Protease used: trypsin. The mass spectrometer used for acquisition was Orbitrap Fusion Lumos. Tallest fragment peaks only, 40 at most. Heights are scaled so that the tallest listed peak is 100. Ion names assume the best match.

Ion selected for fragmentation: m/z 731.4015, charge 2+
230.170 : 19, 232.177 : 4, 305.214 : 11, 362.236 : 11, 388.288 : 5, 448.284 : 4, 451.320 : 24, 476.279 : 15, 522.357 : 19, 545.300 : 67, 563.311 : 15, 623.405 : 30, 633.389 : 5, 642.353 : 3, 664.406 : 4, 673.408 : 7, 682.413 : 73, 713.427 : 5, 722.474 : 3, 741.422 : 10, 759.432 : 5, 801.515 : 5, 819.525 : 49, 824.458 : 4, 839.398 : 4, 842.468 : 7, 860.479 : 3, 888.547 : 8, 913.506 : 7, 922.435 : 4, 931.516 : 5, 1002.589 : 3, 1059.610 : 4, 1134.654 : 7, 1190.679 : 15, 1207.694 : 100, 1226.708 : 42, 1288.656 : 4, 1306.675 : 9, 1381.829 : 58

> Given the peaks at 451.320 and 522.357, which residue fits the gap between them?
Observed 71.037, residue mass 71.037, matched to alanine (A).

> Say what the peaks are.
451.320 y1 +K[TMTpro], 522.357 y2 +A, 623.405 y3 +T, 722.474 y4 +V, 819.525 y5 +P, 362.236 b1 +[TMTpro]-G, 476.279 b2 +N, 839.398 b5 +S[Phospho]PV, 801.515 y5-H2O, 888.547 y6-H3PO4, 1002.589 y7-H3PO4, 545.300 b3-H3PO4, 642.353 b4-H3PO4, 741.422 b5-H3PO4, 842.468 b6-H3PO4, 922.435 b6-H2O, 913.506 b7-H3PO4, 448.284 a2, 682.413 p-H3PO4++, 305.214 intact tag

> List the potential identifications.
[TMTpro]-GNS[Phospho]PVTAK[TMTpro], confident

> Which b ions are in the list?
b1, b2 and b5.

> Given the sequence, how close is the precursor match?
Against the calculated m/z of 731.4015, the error is -0.1 ppm.

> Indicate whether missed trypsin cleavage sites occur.
There are none.